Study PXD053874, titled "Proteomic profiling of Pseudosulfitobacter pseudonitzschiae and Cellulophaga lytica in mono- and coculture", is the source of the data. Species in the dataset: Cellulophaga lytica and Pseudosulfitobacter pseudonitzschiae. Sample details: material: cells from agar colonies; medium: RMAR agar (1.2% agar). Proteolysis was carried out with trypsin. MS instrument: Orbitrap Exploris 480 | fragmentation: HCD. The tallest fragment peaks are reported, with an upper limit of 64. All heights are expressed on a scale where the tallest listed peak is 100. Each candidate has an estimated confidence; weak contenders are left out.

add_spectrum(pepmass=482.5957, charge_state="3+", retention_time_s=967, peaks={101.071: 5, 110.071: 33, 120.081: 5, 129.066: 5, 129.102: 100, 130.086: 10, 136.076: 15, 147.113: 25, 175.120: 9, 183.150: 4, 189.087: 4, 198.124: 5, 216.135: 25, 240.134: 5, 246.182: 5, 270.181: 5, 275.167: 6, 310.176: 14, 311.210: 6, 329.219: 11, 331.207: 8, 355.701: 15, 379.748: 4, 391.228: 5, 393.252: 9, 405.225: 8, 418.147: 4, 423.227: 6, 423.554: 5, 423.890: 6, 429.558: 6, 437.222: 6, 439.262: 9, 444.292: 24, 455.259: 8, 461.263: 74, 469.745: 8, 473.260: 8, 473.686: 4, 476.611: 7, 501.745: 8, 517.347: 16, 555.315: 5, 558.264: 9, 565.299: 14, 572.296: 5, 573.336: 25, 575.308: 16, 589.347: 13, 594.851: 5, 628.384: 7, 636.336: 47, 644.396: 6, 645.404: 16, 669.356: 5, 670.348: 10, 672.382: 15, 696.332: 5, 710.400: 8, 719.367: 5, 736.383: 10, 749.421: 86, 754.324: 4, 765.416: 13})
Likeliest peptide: RVLYGM(ox)HELGVR [99%]
Modifications: oxidation on M6
Monoisotopic mass: 1444.7609 Da
Precursor error: +3.0 ppm
Matched intensity: 36%
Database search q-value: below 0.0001
Protein match: DNA gyrase subunit A (gyrA, F0RHG5)
Protein positions: 46-57
Measured neutral mass: 1444.765 Da
Order not shown by the fragments: R1-G5, G10-V11
Peak identities: Imm-H (110.071), Imm-Y (136.076), y1 (175.120), int. LGV (270.181), y3 (331.207), y6++ (355.701), b7++ (437.222), y4 (444.292), precursor-CH4SO+++ (461.263), b8++ (501.745), y5 (573.336), b5 (589.347), b11++ (636.336), b6-CH4SO (672.382), y6 (710.400), b6 (736.383)
Probable second peptide in the scan: SKLAGDFVK (2+, m/z 482.78): y1 (147.113), b2 (216.135), y2 (246.182), b3 (329.219), y3 (393.252), y5 (565.299), y7 (749.421)